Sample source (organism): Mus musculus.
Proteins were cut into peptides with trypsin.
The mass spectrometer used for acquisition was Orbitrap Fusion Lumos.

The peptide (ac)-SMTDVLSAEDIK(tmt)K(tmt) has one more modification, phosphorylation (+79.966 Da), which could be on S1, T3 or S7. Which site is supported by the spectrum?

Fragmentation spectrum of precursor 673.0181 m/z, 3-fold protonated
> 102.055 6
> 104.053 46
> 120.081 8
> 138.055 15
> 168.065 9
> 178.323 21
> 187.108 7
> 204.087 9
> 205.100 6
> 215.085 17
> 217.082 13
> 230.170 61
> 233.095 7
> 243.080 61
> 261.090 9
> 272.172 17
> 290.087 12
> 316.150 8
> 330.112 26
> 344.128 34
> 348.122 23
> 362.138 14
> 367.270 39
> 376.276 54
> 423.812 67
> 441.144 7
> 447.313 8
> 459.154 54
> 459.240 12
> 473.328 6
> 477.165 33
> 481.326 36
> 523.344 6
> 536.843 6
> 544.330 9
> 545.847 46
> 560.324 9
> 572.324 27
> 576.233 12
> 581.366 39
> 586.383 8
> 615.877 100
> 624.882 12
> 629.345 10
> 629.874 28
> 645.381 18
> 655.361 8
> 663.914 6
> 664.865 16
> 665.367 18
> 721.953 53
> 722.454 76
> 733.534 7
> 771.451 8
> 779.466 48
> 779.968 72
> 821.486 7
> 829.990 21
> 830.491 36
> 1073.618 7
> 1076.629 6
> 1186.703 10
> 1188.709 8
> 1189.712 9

Agreement with b3 at 362.138, b4 at 477.165 and y7^2 at 664.865 is found for S7 but not for T3. Ion evidence (b3 at 362.138, b4 at 477.165 and y7^2 at 664.865) fits S7, not S1. Site assignment: S7 ((ac)-SMTDVLS(ph)AEDIK(tmt)K(tmt)).

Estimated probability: 0.99
Assigned peaks: y7-98^2 at 615.877, y9-98^2 iso1 at 722.454, y10-98^2 iso1 at 779.968, y3^2 at 423.812, b2-18 at 243.080, tag ion at 230.170, y1 at 376.276, b4-18 at 459.154, y9-98^2 at 721.953, y10-98^2 at 779.466, y5^2 at 545.847, imm(M) at 104.053, y2^2 at 367.270, y6^2 at 581.366, y11-98^2 iso1 at 830.491, y4^2 at 481.326, b3-18 at 344.128, b4 at 477.165, internal-MTD-18 at 330.112, internal-MTD at 348.122, y11-98^2 at 829.990, y7^2 iso1 at 665.367, y7^2 at 664.865, b3 at 362.138, internal-TD at 217.082, b5 at 576.233, b2 at 261.090, internal-TDV at 316.150, y2 at 733.534, a2 at 233.095, a1 at 102.055, y5-18^2 at 536.843